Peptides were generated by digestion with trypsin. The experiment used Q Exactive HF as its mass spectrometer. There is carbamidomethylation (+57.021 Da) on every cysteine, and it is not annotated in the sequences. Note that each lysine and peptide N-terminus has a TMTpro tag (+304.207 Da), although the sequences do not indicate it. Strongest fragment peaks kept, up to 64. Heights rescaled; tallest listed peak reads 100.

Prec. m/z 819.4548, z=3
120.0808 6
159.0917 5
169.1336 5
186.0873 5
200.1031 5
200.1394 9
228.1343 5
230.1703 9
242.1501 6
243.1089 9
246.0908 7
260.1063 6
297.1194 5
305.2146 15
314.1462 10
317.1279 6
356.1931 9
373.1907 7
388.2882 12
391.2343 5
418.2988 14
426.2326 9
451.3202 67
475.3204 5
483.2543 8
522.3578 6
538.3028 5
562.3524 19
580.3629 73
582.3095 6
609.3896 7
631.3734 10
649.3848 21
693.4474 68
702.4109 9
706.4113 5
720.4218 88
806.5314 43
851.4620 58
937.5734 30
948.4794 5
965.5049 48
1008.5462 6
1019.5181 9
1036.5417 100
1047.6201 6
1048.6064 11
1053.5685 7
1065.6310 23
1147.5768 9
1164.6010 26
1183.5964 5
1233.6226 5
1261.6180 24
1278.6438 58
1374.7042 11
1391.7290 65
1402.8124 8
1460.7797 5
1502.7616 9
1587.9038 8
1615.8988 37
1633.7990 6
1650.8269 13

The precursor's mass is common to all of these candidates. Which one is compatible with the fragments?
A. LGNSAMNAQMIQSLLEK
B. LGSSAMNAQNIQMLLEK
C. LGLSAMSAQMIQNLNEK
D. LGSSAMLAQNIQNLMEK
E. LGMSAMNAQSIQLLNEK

Answer: B

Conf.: 0.99
What each peak is:
* 186.09 = int. NA
* 200.10 = int. AQ
* 200.14 = int. NI-CO
* 228.13 = int. NI
* 242.15 = int. IQ
* 243.11 = int. QN
* 246.09 = int. MN
* 260.11 = int. QM
* 305.21 = whole tag
* 314.15 = int. NAQ
* 317.13 = int. AMN
* 356.19 = int. QNI
* 373.19 = int. IQM
* 418.30 = b1
* 451.32 = y1
* 475.32 = b2
* 562.35 = b3
* 580.36 = y2
* 631.37 = b4-H2O
* 649.38 = b4
* 693.45 = y3
* 702.41 = b5-H2O
* 720.42 = b5
* 806.53 = y4
* 851.46 = b6
* 937.57 = y5
* 948.48 = b7-NH3
* 965.50 = b7
* 1008.55 = a8
* 1019.52 = b8-NH3
* 1036.54 = b8
* 1047.62 = y6-H2O
* 1048.61 = y6-NH3
* 1065.63 = y6
* 1147.58 = b9-NH3
* 1164.60 = b9
* 1261.62 = b10-NH3
* 1278.64 = b10
* 1374.70 = b11-NH3
* 1391.73 = b11
* 1402.81 = y9-H2O
* 1502.76 = b12-NH3
* 1633.80 = b13-NH3
* 1650.83 = b13